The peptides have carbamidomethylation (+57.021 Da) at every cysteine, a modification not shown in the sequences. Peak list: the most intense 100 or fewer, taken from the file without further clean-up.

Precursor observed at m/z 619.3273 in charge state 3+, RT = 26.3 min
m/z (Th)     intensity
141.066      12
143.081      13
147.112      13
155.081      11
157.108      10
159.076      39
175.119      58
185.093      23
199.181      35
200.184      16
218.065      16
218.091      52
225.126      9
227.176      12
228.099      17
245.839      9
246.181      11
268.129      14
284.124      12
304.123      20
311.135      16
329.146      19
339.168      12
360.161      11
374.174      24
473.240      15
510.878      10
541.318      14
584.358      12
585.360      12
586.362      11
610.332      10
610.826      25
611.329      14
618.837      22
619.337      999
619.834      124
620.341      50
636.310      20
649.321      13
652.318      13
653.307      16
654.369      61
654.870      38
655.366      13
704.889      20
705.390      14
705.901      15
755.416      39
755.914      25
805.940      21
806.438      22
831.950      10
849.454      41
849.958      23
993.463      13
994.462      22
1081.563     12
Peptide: ASSTTTPEPIRKPWER (90%)
PTMs: none; Mass error: +0.7 ppm; Explained intensity: 22%; Backbone bonds with an ion: 7 of 15; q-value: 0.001; From protein: Protein enabled homolog (ENAH, F1N214); Neutral mass: 1854.960 Da; Order not fixed by the main ion series: A1-S2, P7-E8, P9-E15
Labelled peaks: y1 at 175.119, y8++ at 541.318, y10++ at 654.369, y11++ at 704.889, y12++ at 755.416, y13++ at 805.940, y14++ at 849.454, b2 at 159.076, y1-H2O at 157.108, b2-H2O at 141.066, b3-H2O at 228.099, b4-H2O at 329.146, y10++ M+1 at 654.870, y10++ M+2 at 655.366, y11++ M+1 at 705.390, y12++ M+1 at 755.914, y13++ M+1 at 806.438, y14++ M+1 at 849.958

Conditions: Source organism: Bos taurus. The protease used was trypsin. Mass spectrometer Q Exactive HF, fragmentation HCD.